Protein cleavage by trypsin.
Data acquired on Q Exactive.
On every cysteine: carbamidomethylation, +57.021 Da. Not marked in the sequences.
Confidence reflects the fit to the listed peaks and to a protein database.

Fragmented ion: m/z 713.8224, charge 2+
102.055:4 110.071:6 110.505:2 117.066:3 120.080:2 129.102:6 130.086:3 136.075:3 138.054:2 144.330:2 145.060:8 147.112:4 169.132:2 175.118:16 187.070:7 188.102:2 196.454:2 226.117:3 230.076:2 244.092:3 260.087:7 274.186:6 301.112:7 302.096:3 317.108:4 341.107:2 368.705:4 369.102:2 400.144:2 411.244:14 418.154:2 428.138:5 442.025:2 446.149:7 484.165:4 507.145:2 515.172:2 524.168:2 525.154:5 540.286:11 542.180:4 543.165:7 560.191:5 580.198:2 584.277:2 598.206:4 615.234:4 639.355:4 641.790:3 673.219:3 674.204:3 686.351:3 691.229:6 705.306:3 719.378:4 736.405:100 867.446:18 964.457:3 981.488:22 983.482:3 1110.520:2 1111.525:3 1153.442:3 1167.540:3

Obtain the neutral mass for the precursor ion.
Take the m/z, subtract 1.00728, multiply what remains by 2, and you get 1425.630 Da.

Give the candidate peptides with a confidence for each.
#1 SGDGENMPVEHVR (99%)

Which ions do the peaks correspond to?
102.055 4 immonium E
110.071 6 immonium H
110.505 2 unassigned
117.066 3 a2
120.080 2 unassigned
129.102 6 unassigned
130.086 3 unassigned
136.075 3 unassigned
138.054 2 unassigned
144.330 2 unassigned
145.060 8 b2
147.112 4 unassigned
169.132 2 unassigned
175.118 16 y1
187.070 7 int GE
188.102 2 unassigned
196.454 2 unassigned
226.117 3 unassigned
230.076 2 int GDG
244.092 3 int EN
260.087 7 b3
274.186 6 y2
301.112 7 int GEN
302.096 3 int DGE
317.108 4 b4
341.107 2 unassigned
368.705 4 y6(2+)
369.102 2 unassigned
400.144 2 unassigned
411.244 14 y3
418.154 2 a5
428.138 5 b5-H2O
442.025 2 unassigned
446.149 7 b5
484.165 4 unassigned
507.145 2 unassigned
515.172 2 unassigned
524.168 2 unassigned
525.154 5 unassigned
540.286 11 y4
542.180 4 b6-H2O
543.165 7 b6-NH3
560.191 5 b6
580.198 2 unassigned
584.277 2 y10(2+)
598.206 4 unassigned
615.234 4 unassigned
639.355 4 y5
641.790 3 y11(2+)
673.219 3 b7-H2O
674.204 3 b7-NH3
686.351 3 unassigned
691.229 6 b7
705.306 3 precursor-NH3(2+)
719.378 4 y6-NH3
736.405 100 y6
867.446 18 y7
964.457 3 y8-NH3
981.488 22 y8
983.482 3 unassigned
1110.520 2 y9
1111.525 3 unassigned
1153.442 3 b11
1167.540 3 y10

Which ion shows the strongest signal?
m/z 736.405 corresponds to y6, i.e. the last 6 residues (PVEHVR), charge 1+.